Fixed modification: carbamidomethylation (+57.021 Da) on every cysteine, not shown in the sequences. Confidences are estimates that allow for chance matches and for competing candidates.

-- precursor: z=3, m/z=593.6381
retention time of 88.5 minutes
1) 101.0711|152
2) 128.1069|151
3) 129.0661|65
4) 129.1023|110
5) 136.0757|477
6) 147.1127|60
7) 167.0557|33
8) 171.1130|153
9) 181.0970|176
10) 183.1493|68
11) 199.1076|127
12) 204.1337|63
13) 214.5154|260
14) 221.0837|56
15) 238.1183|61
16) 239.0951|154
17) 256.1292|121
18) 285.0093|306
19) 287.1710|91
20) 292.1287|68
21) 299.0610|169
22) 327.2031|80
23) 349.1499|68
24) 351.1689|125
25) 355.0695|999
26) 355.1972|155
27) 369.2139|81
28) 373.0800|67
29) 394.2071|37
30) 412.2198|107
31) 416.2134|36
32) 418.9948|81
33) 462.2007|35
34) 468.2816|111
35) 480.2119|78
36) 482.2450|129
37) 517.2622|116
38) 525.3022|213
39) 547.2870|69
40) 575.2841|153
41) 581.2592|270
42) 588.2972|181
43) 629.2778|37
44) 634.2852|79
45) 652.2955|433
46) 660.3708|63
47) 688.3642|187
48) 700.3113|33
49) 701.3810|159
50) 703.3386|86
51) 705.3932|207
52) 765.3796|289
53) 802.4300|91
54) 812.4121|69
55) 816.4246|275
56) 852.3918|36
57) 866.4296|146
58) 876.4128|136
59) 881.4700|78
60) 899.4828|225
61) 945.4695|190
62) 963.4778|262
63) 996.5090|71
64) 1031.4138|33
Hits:
1. IPSAVGYQPTLATEM[Oxidation]GK [confident, 99%]
Modifications: oxidation on M15
Molecular formula: C78H127N19O26S
Intensity explained: 60%
Bond coverage: 13 of 16
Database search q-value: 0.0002
Protein match: ATP synthase subunit beta (atpD, B9L7Y7)
Residues: 266-282
Neutral mass: 1777.892 Da
Residues whose order the peaks leave open: I1-A4
Explained peaks:
imm(Y): 136.0757
y6: 652.2955
y7: 765.3796
b8: 816.4246
y5: 581.2592
y9: 963.4778
y9-CH4SO: 899.4828
b6: 525.3022
y9-H2O: 945.4695
b7: 688.3642
y6-CH4SO: 588.2972
y7-CH4SO: 701.3810
PSAV internal: 355.1972
PSAVGY internal: 575.2841
imm(Q): 101.0711
y8: 866.4296
y9 2+: 482.2450
y3: 351.1689
PSA internal: 256.1292
y5-CH4SO: 517.2622
b5: 468.2816
y1-H2O: 129.1023
PSAVG internal: 412.2198
y3-CH4SO: 287.1710
y8-CH4SO: 802.4300
b4: 369.2139
y6-H2O: 634.2852
y4: 480.2119
b10-H2O: 996.5090
GYQ internal: 349.1499
a2: 183.1493
y2: 204.1337
a7: 660.3708
PSA-H2O internal: 238.1183
y1: 147.1127
y4-CH4SO: 416.2134
y4-H2O: 462.2007

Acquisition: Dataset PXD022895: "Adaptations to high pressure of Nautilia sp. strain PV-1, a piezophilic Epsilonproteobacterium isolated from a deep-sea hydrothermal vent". This one is from Nautilia sp. PV-1. Conditions of this sample: strain: PV-1; material: cells; genome: NZ_CP026530. Protease: trypsin. For these measurements the instrument was Q Exactive HF.